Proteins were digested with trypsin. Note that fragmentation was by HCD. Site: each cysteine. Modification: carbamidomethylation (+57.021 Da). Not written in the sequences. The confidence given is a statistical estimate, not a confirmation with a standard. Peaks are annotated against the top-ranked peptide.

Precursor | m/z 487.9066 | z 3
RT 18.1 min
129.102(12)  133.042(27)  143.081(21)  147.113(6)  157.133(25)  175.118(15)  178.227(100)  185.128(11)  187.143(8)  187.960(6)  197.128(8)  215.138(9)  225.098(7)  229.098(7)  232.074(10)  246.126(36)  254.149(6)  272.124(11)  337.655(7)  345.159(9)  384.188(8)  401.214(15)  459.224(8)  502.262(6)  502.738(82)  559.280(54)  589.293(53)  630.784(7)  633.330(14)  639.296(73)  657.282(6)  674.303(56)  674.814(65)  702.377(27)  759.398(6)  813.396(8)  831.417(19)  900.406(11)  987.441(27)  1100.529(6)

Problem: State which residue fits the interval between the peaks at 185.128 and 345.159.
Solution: Here the gap is 160.031, a match for cysteine (C) with carbamidomethylation with its residue mass of 160.031.

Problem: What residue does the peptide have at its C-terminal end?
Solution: R, arginine.

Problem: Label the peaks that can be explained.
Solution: 133.042: imm. C(cam), 157.133: a2, 175.118: y1, 185.128: b2, 232.074: AC internal, 337.655: y6^2+, 345.159: b3, 459.224: y8^2+, 502.738: y9^2+, 559.280: y10^2+, 630.784: y11-17^2+, 639.296: y11^2+, 657.282: y6-17, 674.303: y6, 674.814: y12^2+, 900.406: y8-17, 987.441: y9-17, 1100.529: y10-17

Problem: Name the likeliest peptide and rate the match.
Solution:
- LACISSRPGQCGR: 0.99